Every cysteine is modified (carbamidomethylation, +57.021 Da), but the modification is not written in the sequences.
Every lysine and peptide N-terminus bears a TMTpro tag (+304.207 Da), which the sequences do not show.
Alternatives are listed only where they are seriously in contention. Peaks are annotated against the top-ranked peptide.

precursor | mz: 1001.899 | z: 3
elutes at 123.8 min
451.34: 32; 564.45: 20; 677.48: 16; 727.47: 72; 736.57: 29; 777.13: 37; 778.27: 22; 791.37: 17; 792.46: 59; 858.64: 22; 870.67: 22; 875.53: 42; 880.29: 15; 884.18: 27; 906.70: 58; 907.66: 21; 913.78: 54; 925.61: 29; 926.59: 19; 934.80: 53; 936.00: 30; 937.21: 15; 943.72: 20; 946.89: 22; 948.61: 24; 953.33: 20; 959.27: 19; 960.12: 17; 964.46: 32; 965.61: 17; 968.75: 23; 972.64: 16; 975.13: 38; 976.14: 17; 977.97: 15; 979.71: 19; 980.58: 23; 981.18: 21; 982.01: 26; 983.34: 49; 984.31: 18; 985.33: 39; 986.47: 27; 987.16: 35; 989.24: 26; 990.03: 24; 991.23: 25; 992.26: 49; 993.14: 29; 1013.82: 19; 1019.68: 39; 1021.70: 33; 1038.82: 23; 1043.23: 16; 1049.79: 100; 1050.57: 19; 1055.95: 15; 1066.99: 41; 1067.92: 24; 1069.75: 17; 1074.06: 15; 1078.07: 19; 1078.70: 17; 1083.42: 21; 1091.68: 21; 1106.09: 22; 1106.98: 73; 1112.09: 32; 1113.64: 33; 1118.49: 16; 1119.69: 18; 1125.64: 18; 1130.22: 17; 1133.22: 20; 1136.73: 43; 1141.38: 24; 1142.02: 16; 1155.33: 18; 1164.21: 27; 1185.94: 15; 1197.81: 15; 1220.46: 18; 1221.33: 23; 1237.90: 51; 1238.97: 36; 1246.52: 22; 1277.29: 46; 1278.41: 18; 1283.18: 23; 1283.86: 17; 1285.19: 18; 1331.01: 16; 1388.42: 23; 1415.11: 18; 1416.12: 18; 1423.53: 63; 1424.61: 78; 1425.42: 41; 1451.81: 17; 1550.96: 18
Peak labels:
451.34 → y1 +K
564.45 → y2 +L
906.70 → y6
1021.70 → y7 +D
1136.73 → y8 +N[+0.9840]
1237.90 → y9 +T
1451.81 → y11 +TI
1550.96 → y12 +V
1106.98 → y16^2
792.46 → b4
727.47 → b8^2
777.13 → b9^2 +V
884.18 → b11^2 +TI
934.80 → b12^2 +T
992.26 → b13^2 +N[+0.9840]
1049.79 → b14^2 +D
1113.64 → b16^2 +GA
1277.29 → b19^2 +TIL
1119.69 → y8-NH3
925.61 → b12-H2O^2
677.48 → b3 or y3
1078.07 → b15^2 or y15^2
1155.33 → b17-H2O^2 or y17-H2O^2
1164.21 → b17^2 or y17^2
907.66 → y6+i
1238.97 → y9+i
ID: MIQDGKGDVTITN[+0.9840]DGATILK
ID confidence: 98%
Modified residues: deamidation on N13
Molecular formula: C112[13C]21H226N26[15N]6O42S
Cleavages seen: 10 of 19
From protein: T-complex protein 1 subunit delta (CCT4, P50991)
Taxon: Homo sapiens
Precursor neutral mass: 3002.675 Da
Residues whose order the peaks leave open: M1-D4, G5-D8, T10-I11, G15-A16, T17-I18

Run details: The sample under study is from Homo sapiens. Recorded for this sample: strain: HEK293A; material: cells; extract: streptavidin pulldown of biotinylated proteins; multiplexed conditions: Galphaq(Q209L)-TurboID, Galphaq(wild type)-TurboID, TurboID-CaaX control. The peptides result from digestion with trypsin. Peptides were fragmented with CID and the spectra were recorded on Orbitrap Fusion. Fragment tolerance: 0.5 m/z.